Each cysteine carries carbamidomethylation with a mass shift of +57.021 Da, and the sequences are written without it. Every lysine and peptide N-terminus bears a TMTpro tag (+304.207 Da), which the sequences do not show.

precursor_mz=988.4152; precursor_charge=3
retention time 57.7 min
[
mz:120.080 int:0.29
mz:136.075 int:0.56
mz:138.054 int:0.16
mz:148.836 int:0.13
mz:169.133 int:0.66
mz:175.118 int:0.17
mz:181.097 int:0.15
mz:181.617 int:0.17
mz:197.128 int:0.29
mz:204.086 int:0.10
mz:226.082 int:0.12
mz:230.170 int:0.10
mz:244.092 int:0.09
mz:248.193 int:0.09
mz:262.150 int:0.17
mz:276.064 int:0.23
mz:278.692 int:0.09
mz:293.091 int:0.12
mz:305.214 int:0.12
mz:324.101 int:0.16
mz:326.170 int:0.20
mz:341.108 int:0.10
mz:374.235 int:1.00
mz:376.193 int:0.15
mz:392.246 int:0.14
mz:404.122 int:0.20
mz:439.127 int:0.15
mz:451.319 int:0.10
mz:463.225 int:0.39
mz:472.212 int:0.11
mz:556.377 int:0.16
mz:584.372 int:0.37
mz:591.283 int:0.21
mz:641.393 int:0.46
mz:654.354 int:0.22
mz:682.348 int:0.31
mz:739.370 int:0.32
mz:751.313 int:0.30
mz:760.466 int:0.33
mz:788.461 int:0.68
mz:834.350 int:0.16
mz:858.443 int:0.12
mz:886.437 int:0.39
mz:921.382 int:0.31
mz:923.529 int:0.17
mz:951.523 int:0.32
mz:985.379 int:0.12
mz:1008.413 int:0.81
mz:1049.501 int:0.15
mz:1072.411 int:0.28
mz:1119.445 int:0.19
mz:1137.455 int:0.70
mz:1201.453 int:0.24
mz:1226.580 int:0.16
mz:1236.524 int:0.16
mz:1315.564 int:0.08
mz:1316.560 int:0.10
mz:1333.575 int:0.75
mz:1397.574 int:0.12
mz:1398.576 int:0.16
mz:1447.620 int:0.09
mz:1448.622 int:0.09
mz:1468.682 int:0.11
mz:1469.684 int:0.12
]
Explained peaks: y1 (175.118) | y2 (262.150) | y3 (376.193) | y4 (463.225) | y5 (591.283) | y6 (751.313) | y8 (985.379) | y9 (1072.411) | y10 (1201.453) | y12 (1397.574) | b1 (472.212) | b3 (682.348) | b4 (739.370) | b5 (886.437) | b6 (1049.501) | y7-CH4SO (834.350) | y8-CH4SO (921.382) | y9-CH4SO (1008.413) | y10-CH4SO (1137.455) | y11-CH4SO (1236.524) | y12-CH4SO (1333.575) | y13-CH4SO (1447.620) | b3-H3PO4 (584.372) | b4-H3PO4 (641.393) | b5-H3PO4 (788.461) | b6-H3PO4 (951.523) | b8-H3PO4 (1226.580) | b10-H3PO4 (1468.682) | a3 (654.354) | a5 (858.443) | internal-PV-CO (169.133) | internal-PV (197.128) | internal-DQ (244.092) | internal-CD (276.064) | internal-YC (324.101) | internal-PVE (326.170) | internal-CDQ (404.122) | internal-YCD (439.127) | imm F (120.080) | imm Y (136.075) | cleaved tag (305.214) | y12 isotope (1398.576) | y13-CH4SO isotope (1448.622) | b10-H3PO4 isotope (1469.684)
Candidate sequences:
#1 S[Phospho]PLGFYCDQNPVESSM[Oxidation]CQSNSR	99%
Formula: C112[13C]7H185N32[15N]2O46PS3
Error: -0.7 ppm
Backbone bonds with an ion: 15 of 21
Protein: Nuclear receptor coactivator 3 (NCOA3, Q9Y6Q9)
Protein positions: 569-590
Organism: Homo sapiens
Order not shown by the fragments: P2-L3, C7-N10, P11-V12, S15-M16

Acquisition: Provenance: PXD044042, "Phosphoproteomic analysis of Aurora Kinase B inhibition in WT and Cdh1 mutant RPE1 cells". Species: Homo sapiens. Recorded for this sample: strain: RPE1; material: cells; tmt mix: wild type and Cdh1 mutant, barasertib and untreated. enzyme=trypsin. Precursors were fragmented using HCD; instrument: Orbitrap Eclipse.